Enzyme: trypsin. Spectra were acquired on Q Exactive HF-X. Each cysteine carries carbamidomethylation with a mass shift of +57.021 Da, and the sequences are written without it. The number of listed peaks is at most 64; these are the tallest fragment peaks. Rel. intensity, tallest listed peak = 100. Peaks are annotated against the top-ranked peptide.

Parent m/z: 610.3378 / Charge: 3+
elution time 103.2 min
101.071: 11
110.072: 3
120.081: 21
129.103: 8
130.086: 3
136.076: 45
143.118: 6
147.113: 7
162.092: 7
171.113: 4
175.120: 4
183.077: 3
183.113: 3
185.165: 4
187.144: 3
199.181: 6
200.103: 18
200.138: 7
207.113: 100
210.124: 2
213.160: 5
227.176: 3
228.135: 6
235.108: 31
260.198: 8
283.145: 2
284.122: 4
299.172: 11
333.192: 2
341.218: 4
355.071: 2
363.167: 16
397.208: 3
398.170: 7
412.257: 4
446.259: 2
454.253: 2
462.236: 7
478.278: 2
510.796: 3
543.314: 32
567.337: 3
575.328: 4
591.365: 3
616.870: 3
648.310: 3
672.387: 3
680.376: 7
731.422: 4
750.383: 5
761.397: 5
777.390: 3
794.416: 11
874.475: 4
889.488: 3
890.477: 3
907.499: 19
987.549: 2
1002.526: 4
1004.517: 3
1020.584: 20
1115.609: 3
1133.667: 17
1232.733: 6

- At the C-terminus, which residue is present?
  That is lysine (K).

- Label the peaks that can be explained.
  * 147.113 = y1 +K
* 260.198 = y2 +I
* 446.259 = y4 +GE
* 543.314 = y5 +P
* 680.376 = y6 +H
* 794.416 = y7 +N
* 907.499 = y8 +L
* 454.253 = y8++
* 1020.584 = y9 +I
* 510.796 = y9++
* 1133.667 = y10 +I
* 567.337 = y10++
* 1232.733 = y11 +V
* 616.870 = y11++
* 235.108 = b2 +SF
* 398.170 = b3 +Y
* 129.103 = y1-H2O
* 130.086 = y1-NH3
* 777.390 = y7-NH3
* 889.488 = y8-H2O
* 890.477 = y8-NH3
* 672.387 = y12-NH3++
* 207.113 = a2
* 185.165 = int. VI-CO
* 199.181 = int. II-CO
* 200.103 = int. AQ
* 200.138 = int. QV-CO
* 213.160 = int. VI
* 227.176 = int. II
* 228.135 = int. QV
* 284.122 = int. PGE
* 299.172 = int. AQV
* 341.218 = int. QVI
* 363.167 = int. YAQ
* 397.208 = int. PGEI
* 412.257 = int. AQVI
* 462.236 = int. YAQV
* 478.278 = int. ILNH
* 101.071 = imm(Q)
* 110.072 = imm(H)
* 120.081 = imm(F)
* 136.076 = imm(Y)

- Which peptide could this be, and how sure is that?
  SFYAQVIILNHPGEIK
Estimated confidence: 0.99
Next best: none found

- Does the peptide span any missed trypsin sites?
  Count: 0.

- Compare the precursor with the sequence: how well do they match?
  Calculated m/z 610.3367 implies an error of +1.8 ppm.

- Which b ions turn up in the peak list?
  b2 and b3.